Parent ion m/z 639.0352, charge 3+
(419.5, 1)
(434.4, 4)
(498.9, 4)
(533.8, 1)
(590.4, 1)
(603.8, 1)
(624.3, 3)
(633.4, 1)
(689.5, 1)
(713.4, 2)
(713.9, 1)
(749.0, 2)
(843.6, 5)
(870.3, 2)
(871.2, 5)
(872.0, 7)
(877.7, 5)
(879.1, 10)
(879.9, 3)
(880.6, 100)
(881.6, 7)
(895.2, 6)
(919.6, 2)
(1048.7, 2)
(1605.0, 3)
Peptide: [+304.2071]-NAGAATEEFIK[+304.2071]R (90%)
Mods: a TMTpro tag on the N-terminus and a TMTpro tag on K11 | Formula: C72[13C]14H141N19[15N]4O25 | Monoisotopic mass: 1914.0820 Da | Precursor mass error: +0.9 ppm | Matched intensity: 11% | Bond coverage: 5 of 11 | Cleavage: one end was not made by the enzyme | Order not fixed by the main ion series: N1-A2, G3-A5, T6-E7, F9-K11
Ions assigned: 434.4 -> y4++; 498.9 -> y5++; 713.4 -> y10++; 689.5 -> b5; 919.6 -> b7; 1048.7 -> b8; 871.2 -> b11++

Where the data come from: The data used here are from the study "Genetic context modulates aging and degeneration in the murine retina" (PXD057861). The sample derives from Mus musculus. Sample conditions: material: retina; mixed conditions: nine mouse strains at 4, 12 and 18 months, both sexes, plus pooled carrier channel. The sample was digested using trypsin. Note that the data were acquired on Orbitrap Eclipse with CID fragmentation. MS2 resolution: low (0.5 m/z tolerance).